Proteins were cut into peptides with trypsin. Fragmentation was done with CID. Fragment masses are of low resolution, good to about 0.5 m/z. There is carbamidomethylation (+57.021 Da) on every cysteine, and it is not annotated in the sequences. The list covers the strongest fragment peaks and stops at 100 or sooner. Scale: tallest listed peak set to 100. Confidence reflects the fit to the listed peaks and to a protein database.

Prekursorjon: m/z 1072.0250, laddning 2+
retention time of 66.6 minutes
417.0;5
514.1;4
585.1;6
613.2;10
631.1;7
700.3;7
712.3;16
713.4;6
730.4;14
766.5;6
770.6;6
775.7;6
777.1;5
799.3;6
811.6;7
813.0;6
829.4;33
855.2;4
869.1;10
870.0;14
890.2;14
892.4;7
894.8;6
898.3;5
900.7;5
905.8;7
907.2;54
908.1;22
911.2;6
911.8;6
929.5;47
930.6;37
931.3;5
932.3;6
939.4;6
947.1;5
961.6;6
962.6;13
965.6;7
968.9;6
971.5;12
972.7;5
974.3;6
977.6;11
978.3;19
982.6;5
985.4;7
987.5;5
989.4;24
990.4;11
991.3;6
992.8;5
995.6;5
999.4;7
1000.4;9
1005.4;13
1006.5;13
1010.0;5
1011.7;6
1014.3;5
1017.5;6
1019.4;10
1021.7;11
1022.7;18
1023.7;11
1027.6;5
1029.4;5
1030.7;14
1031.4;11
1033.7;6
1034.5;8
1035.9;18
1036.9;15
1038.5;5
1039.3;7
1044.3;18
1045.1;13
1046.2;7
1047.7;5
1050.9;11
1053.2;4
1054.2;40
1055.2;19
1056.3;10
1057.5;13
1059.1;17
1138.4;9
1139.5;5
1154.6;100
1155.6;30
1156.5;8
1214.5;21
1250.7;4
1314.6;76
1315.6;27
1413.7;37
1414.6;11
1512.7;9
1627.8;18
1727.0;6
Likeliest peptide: EMGVVDVVCPGAPETAAEALK (probable, 90%)
Mods: only the fixed ones; Formula: C91H151N23O32S2; Theoretical neutral mass: 2142.0337 Da; Share of listed intensity explained: 41%; Neutral mass: 2142.035 Da; Order not shown by the fragments: E1-V4, P13-K21
Ions assigned: {"1154.6": "y12", "1314.6": "y13", "929.5": "y9", "1413.7": "y14", "829.4": "b8", "1155.6": "y12 isotope", "1315.6": "y13 isotope", "989.4": "b9", "1214.5": "b12", "1627.8": "y16", "712.3": "b7-18", "730.4": "b7", "1057.5": "y11", "971.5": "b9-18", "990.4": "b9 isotope", "1414.6": "y14 isotope", "613.2": "b6-18", "1000.4": "y10", "1512.7": "y15", "631.1": "b6", "1727.0": "y17", "713.4": "b7-18 isotope"}